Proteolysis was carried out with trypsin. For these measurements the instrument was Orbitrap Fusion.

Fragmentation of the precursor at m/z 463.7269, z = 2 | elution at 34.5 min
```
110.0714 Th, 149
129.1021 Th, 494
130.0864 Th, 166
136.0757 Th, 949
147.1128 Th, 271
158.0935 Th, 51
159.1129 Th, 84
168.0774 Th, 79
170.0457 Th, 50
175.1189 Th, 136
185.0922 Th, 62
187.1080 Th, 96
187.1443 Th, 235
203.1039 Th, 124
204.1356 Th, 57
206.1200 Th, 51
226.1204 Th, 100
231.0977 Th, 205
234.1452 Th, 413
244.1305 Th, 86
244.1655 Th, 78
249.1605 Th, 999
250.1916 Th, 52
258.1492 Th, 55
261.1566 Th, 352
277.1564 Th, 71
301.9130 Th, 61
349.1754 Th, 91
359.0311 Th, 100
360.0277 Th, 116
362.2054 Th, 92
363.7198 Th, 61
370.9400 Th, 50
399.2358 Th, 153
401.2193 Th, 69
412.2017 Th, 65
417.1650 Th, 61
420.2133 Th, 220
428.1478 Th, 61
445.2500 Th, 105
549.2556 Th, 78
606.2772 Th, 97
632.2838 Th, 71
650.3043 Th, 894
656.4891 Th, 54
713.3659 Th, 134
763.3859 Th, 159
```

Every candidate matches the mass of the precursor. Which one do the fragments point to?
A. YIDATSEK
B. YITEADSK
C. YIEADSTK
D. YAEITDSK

Option B.

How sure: 99%
Assignments: y1-H2O at 129.10 | y1-NH3 at 130.09 | Imm-Y at 136.08 | y1 at 147.11 | int(TE-CO) at 203.10 | int(TE) at 231.10 | y2 at 234.15 | a2 at 249.16 | b2 at 277.16 | y3 at 349.18 | int(TEAD) at 417.17 | y4 at 420.21 | y5 at 549.26 | y6-H2O at 632.28 | y6 at 650.30 | y7 at 763.39